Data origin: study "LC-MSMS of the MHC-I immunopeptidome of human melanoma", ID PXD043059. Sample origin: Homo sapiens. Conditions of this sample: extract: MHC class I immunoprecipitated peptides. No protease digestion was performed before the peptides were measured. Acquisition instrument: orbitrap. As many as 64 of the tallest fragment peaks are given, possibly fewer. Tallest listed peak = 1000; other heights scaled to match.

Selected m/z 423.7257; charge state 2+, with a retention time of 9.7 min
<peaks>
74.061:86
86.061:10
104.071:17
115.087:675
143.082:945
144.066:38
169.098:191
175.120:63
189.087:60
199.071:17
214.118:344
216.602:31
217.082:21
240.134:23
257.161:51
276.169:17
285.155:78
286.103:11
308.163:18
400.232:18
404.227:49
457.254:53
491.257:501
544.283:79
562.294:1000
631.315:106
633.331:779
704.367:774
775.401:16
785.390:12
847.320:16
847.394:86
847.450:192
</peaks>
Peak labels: y1+ +R = 175.120, y2+ +T = 276.169, y3+ +Q = 404.227, y4+ +S = 491.257, y5+ +A = 562.294, y6+ +A = 633.331, y7+ +A = 704.367, y8+ +A = 775.401, b2+ +AA = 143.082, b3+ +A = 214.118, b4+ +A = 285.155, y5-H2O+ = 544.283, y6-H2O++ = 308.163, a2+ = 115.087, a4+ = 257.161, T immonium = 74.061
Potential peptides:
  AAAAASQTR, probability 0.99
PTMs: none
Theoretical neutral mass: 845.4355 Da
Mass error: +1.6 ppm
Share of listed intensity explained: 86%
Bond coverage: 8 of 8
Protein match: G-rich sequence factor 1 (GRSF1, Q12849)
Neutral mass: 845.437 Da
Order not shown by the fragments: none